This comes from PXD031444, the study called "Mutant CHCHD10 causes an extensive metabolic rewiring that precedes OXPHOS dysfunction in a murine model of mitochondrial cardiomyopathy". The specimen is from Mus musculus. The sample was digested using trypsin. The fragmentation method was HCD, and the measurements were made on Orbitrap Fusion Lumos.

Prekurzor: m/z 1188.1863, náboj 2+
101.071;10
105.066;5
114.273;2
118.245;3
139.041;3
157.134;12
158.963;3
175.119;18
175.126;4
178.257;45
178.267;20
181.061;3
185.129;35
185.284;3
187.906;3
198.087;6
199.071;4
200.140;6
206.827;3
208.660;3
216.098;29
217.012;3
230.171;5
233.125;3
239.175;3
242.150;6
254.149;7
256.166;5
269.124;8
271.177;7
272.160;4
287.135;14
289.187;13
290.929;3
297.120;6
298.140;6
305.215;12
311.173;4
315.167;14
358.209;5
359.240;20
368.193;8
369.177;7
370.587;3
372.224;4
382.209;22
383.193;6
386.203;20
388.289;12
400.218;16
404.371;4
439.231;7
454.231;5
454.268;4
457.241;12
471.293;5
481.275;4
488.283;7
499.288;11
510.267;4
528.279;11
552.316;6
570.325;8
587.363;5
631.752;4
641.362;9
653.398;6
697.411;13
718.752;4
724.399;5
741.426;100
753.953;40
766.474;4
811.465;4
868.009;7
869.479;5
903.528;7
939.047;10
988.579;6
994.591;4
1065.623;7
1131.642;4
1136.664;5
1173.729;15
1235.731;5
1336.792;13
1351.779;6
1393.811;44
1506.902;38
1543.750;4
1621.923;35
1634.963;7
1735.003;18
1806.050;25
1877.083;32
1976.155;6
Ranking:
* IASQVAALDLGYK[TMTpro]PGVEAIR, probability 0.99
Calculated mass: 2374.3545 Da; Intensity explained: 73%; Bond coverage: 16 of 19; Precursor neutral mass: 2374.358 Da
Explained peaks: {"101.071": "imm. Q", "157.134": "a2", "175.119": "y1", "185.129": "b2", "198.087": "int(SQ-H2O)", "216.098": "int(SQ)", "242.150": "int(VAA)", "254.149": "b3-H2O", "256.166": "int(AAL)", "269.124": "int(ASQ-H2O)", "271.177": "y2-NH3", "272.160": "b3", "287.135": "int(ASQ)", "305.215": "whole tag", "315.167": "int(SQV)", "359.240": "y3", "372.224": "a4", "382.209": "b4-H2O", "383.193": "b4-NH3", "386.203": "int(ASQV)", "400.218": "b4", "454.231": "int(PGVEA)", "471.293": "a5", "481.275": "b5-H2O", "488.283": "y4", "499.288": "b5", "552.316": "b6-H2O", "570.325": "b6", "641.362": "b7", "653.398": "int(GYK[TMTpro])", "697.411": "y10^2+", "724.399": "y7-NH3", "741.426": "y7", "753.953": "y11^2+", "766.474": "int(LGYK[TMTpro])", "811.465": "y12^2+", "868.009": "y13^2+", "869.479": "b9", "903.528": "y14^2+", "939.047": "y15^2+", "988.579": "y16^2+", "1131.642": "y19^2+", "1173.729": "y8", "1336.792": "y9", "1393.811": "y10", "1506.902": "y11", "1621.923": "y12", "1735.003": "y13", "1806.050": "y14", "1877.083": "y15", "1976.155": "y16"}